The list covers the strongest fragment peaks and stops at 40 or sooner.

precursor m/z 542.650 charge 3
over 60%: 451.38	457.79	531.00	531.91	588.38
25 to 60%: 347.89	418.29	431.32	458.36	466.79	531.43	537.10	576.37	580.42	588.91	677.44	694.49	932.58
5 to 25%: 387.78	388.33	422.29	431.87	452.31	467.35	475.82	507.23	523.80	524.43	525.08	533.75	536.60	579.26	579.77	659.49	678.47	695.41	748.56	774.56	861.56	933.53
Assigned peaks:
y3++ 347.89
b5++ 387.78
b6-H2O++ 422.29
b6++ 431.32
y1 451.38
y1 iso1 452.31
b7-H2O++ 457.79
b7++ 466.79
b8++ 523.80
y2 580.42
b9++ 588.38
b4 659.49
y3 694.49
y3 iso1 695.41
b5 774.56
b6 861.56
b7 932.58
b7 iso1 933.53
Putative peptide: [TMTpro]-ALGLDSANEK[TMTpro]
Confidence: near certain
Competing matches: none close
Elemental formula: C58[13C]14H122N14[15N]4O23
Matched intensity: 52%
Observed mass: 1624.928 Da

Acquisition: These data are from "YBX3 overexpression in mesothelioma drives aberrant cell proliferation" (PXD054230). Sample origin: Homo sapiens. Sample conditions: material: cultured cells; extract: OOPS interface (RNA-bound proteins); mixed conditions: mesothelioma patient-derived cell lines 7T, 8T, 13T and healthy primary control cells. Digest: trypsin. MS/MS on Orbitrap Fusion Lumos, fragmentation by CID. Expect fragment mass errors of up to 0.5 m/z.